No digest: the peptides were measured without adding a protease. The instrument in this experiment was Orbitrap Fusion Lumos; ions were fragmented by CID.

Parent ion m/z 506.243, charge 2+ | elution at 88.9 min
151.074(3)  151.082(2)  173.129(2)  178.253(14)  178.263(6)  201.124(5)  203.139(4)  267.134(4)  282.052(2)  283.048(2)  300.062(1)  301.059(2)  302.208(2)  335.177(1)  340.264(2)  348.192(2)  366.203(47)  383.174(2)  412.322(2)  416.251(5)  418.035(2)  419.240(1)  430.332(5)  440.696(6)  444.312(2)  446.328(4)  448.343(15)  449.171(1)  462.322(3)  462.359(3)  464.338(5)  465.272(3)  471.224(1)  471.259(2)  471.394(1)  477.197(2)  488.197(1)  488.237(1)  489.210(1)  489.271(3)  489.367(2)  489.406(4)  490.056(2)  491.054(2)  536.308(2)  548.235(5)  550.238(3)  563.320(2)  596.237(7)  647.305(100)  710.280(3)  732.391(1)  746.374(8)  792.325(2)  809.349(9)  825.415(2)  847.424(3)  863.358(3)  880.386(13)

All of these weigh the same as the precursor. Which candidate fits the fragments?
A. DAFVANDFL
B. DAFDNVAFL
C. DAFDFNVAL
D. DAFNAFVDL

Choose C, DAFDFNVAL. Ion matches (b and y): 2 for A, 4 for B, 10 for C and 2 for D.

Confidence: high, 99%
Fragment assignments:
y2+	203.14
y3+	302.21
y4+	416.25
b4+	449.17
y5+	563.32
b5+	596.24
b6+	710.28
b7-NH3+	792.33
b7+	809.35
y7+	825.42
b8-NH3+	863.36
b8+	880.39
Another precursor seems to contribute: DFDVAVVTF [z=2] - y2+ 267.13, y3+ 366.20, y4+ 465.27, b4+ 477.20, y5+ 536.31, b5+ 548.24, b6+ 647.31, b7+ 746.37, b8+ 847.42